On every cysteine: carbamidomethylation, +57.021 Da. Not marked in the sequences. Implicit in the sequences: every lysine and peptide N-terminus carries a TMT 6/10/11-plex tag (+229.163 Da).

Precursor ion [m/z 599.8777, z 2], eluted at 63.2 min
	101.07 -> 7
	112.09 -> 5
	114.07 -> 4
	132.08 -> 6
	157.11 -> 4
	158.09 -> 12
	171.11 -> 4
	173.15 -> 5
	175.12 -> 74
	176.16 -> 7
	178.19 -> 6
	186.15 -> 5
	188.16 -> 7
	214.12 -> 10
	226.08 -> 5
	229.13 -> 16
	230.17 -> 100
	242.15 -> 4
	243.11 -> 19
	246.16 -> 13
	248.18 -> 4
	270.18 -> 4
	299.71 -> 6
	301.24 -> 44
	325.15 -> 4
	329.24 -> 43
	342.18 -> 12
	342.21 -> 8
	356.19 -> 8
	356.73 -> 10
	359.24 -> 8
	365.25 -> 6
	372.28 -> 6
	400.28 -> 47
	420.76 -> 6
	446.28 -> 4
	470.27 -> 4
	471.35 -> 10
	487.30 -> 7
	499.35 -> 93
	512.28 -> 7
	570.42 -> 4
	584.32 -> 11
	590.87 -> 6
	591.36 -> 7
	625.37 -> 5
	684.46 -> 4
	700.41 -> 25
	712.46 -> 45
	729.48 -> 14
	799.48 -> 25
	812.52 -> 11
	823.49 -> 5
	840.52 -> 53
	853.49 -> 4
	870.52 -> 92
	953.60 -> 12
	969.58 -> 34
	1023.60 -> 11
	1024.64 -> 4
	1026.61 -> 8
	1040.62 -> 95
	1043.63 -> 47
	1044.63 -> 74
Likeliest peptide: VAVVNQIAR 99%
Modifications: only the fixed ones; Precursor error: +1.0 ppm; Intensity explained: 69%; Organism: Homo sapiens; Neutral mass: 1197.741 Da
Fragment annotation: 101.07 is immonium Q; 112.09 is immonium R-NH3; 157.11 is y1-H2O; 158.09 is y1-NH3; 171.11 is int. AV; 175.12 is y1; 214.12 is int. VN; 229.13 is y2-NH3; 230.17 is whole tag; 242.15 is int. QI; 243.11 is int. NQ; 246.16 is y2; 270.18 is int. AVV; 301.24 is a1; 329.24 is b1; 342.18 is int. VNQ; 342.21 is y3-NH3; 356.19 is int. NQI; 359.24 is y3; 372.28 is a2; 400.28 is b2; 470.27 is y4-NH3; 471.35 is a3; 487.30 is y4; 499.35 is b3; 584.32 is y5-NH3; 590.87 is prec-H2O²⁺; 591.36 is prec-NH3²⁺; 684.46 is a5; 700.41 is y6; 712.46 is b5; 799.48 is y7; 812.52 is a6; 823.49 is b6-NH3; 840.52 is b6; 853.49 is y8-NH3; 870.52 is y8; 953.60 is b7; 1024.64 is b8

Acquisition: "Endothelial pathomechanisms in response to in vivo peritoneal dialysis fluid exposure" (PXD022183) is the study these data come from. In terms of species, the sample is from Homo sapiens. Cleavage enzyme: trypsin. Mass spectrometer: Q Exactive. Fragmentation method: HCD.